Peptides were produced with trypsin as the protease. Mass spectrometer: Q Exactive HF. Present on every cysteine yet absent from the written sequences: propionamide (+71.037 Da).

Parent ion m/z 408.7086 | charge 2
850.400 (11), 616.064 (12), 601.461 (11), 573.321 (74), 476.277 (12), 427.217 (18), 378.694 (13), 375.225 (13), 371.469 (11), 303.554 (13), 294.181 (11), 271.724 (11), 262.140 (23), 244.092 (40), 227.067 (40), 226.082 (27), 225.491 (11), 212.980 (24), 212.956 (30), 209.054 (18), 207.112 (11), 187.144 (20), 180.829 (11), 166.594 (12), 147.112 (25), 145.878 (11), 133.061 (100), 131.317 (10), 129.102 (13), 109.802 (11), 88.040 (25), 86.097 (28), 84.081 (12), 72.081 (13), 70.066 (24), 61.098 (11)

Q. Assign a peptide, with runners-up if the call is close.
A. DQPTIDK
ID confidence: high

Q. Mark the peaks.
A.
* 573.321 = y5
* 244.092 = b2
* 227.067 = b2-NH3
* 86.097 = imm. L/I
* 226.082 = b2-H2O
* 147.112 = y1
* 88.040 = a1
* 70.066 = imm. P
* 262.140 = y2
* 427.217 = int PTID
* 129.102 = y1-H2O
* 375.225 = y3
* 476.277 = y4
* 84.081 = imm. K-NH3

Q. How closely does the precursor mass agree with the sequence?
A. Theoretical m/z = 408.7085, thus error = +0.2 ppm.